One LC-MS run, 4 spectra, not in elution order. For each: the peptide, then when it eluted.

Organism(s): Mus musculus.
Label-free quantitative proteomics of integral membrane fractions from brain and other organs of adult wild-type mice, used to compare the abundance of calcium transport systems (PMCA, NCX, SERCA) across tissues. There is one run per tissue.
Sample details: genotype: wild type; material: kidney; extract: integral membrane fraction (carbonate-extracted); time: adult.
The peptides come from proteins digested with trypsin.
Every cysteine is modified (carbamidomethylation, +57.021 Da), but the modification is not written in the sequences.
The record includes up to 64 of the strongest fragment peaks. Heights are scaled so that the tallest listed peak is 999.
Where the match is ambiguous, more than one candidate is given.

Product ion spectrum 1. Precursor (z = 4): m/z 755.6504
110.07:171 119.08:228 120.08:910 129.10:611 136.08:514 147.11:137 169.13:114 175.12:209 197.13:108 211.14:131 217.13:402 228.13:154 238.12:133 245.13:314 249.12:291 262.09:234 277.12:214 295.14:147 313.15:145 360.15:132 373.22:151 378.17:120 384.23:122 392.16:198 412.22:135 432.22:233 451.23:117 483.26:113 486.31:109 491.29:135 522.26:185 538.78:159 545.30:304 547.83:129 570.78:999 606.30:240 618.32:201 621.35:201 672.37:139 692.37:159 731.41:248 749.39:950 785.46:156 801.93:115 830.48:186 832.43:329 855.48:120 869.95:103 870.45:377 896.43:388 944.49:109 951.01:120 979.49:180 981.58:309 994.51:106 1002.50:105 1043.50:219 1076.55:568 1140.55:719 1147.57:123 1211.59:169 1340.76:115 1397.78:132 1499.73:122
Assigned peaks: y1 (175.12), y3 (432.22), y4 (545.30), y5 (692.37), y6 (749.39), y7 (896.43), y8 (1043.50), y9 (1140.55), y9^2 (570.78), y10 (1211.59), y10^2 (606.30), b2 (211.14), b4 (486.31), b7 (785.46), b9 (981.58), b9^2 (491.29), b10^2 (547.83), b11^2 (621.35), b12 (1340.76), b13 (1397.78), y7-CH4SO (832.43), y8-CH4SO (979.49), y9-CH4SO (1076.55), y9-CH4SO^2 (538.78), b7-H2O^2 (384.23), int. PV-CO (169.13), int. PV (197.13), int. PF-CO (217.13), int. GVA (228.13), int. PF (245.13), int. GPGT (313.15), int. PFK (373.22), int. PFM[+15.9949] (392.16), int. PGTGV (412.22), int. PGTGVA (483.26), int. PFKPTT (672.37), immonium F (120.08)
Interpretation: LPFKPTTPVIM[+15.9949]VGPGTGVAPFM[+15.9949]GFIQER
ID confidence: near certain, 99%
Elution time: 129.6 minutes

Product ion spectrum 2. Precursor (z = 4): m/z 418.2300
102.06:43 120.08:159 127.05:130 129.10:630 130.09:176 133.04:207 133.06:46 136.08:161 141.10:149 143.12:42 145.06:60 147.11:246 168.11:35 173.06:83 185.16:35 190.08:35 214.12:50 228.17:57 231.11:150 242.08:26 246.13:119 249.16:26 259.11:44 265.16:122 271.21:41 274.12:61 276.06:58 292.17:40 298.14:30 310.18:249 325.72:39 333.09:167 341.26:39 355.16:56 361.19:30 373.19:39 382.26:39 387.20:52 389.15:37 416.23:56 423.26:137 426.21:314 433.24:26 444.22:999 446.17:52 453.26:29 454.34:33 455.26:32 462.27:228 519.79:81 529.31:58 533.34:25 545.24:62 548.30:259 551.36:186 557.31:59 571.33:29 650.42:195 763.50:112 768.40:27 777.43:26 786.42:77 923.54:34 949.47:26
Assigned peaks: y1 (147.11), y2 (310.18), y3 (423.26), y4 (551.36), y5 (650.42), y5^2 (325.72), y6 (763.50), y6^2 (382.26), y7 (923.54), y7^2 (462.27), y8^2 (519.79), y9^2 (548.30), y1-H2O (129.10), y1-NH3 (130.09), y2-H2O (292.17), y4-H2O (533.34), b2-H2O (259.11), b3-H2O (387.20), b4-H2O (444.22), b5-H2O (557.31), a1 (102.06), int. GD-CO (145.06), int. GD (173.06), int. VK (228.17), int. CL-CO (246.13), int. CL (274.12), int. DC (276.06), int. GDC (333.09), int. LVK (341.26), int. CLV (373.19), int. DCL (389.15), int. LGDC (446.17), int. LVKI (454.34), immonium F (120.08), immonium C(cam) (133.04), immonium Y (136.08)
Interpretation: EFKGLGDCLVKIYK
ID confidence: near certain, 99%
Elution time: 96.6 minutes

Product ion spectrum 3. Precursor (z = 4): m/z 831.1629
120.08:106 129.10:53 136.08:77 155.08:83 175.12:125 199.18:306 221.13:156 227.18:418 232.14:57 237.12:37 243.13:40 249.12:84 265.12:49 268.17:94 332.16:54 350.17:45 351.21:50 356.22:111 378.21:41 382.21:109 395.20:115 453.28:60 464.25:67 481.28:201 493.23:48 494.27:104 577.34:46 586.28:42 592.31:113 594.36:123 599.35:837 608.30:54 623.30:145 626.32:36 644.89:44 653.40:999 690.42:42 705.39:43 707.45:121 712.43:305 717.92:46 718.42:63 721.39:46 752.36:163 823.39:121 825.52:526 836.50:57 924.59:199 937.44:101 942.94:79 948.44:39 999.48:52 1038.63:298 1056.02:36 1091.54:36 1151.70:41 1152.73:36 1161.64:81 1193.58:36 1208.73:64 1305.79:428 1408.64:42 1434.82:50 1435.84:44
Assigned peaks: y1 (175.12), y2 (232.14), y3 (395.20), y4 (494.27), y6 (752.36), y7 (823.39), y8 (937.44), y12 (1408.64), y16^2 (942.94), y17^2 (999.48), y18^2 (1056.02), y19^2 (1091.54), b2 (249.12), b3 (350.17), b5 (626.32), b3-H2O (332.16), b5-H2O (608.30), b6-H2O (721.39), b12-H2O (1193.58), a2 (221.13), immonium F (120.08), immonium Y (136.08)
Interpretation: TFTYLLGSDAAALLFNSKNEDLNAEEVYGR
ID confidence: near certain, 99%
Elution time: 137.0 minutes

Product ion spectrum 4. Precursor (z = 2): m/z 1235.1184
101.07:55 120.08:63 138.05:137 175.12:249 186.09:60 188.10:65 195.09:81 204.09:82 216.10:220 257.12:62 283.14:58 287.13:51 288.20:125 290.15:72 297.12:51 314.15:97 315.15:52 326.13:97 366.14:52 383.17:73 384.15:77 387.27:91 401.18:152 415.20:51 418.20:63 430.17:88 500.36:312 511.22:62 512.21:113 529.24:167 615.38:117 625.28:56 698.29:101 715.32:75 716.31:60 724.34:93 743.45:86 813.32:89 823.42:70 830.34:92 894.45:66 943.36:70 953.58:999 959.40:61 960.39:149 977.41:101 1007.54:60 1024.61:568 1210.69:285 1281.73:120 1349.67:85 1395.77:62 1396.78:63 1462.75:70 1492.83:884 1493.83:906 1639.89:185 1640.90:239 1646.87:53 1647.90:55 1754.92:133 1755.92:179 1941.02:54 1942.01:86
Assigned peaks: y1 (175.12), y2 (288.20), y3 (387.27), y4 (500.36), y5 (615.38), y6 (743.45), y8 (953.58), y9 (1024.61), y10 (1210.69), y11 (1281.73), y12 (1395.77), y13 (1492.83), y14 (1639.89), y15 (1754.92), b2 (216.10), b4 (401.18), b5 (529.24), b6 (715.32), b7 (830.34), b8 (977.41), b4-H2O (383.17), b4-NH3 (384.15), b5-H2O (511.22), b5-NH3 (512.21), b6-NH3 (698.29), b7-NH3 (813.32), b8-H2O (959.40), b8-NH3 (960.39), a2 (188.10), int. GQ (186.09), int. QQ (257.12), int. PNA (283.14), int. TGQ (287.13), int. GQQ (314.15), int. QW (315.15), int. TGQQ (415.20), int. QWD (430.17), immonium Q (101.07), immonium F (120.08), y12 13C (1396.78), y13 13C (1493.83), y14 13C (1640.90), y15 13C (1755.92)
Interpretation: NTGQQWDFPNAWAPLQDLVIR
ID confidence: near certain, 99%
Elution time: 140.0 minutes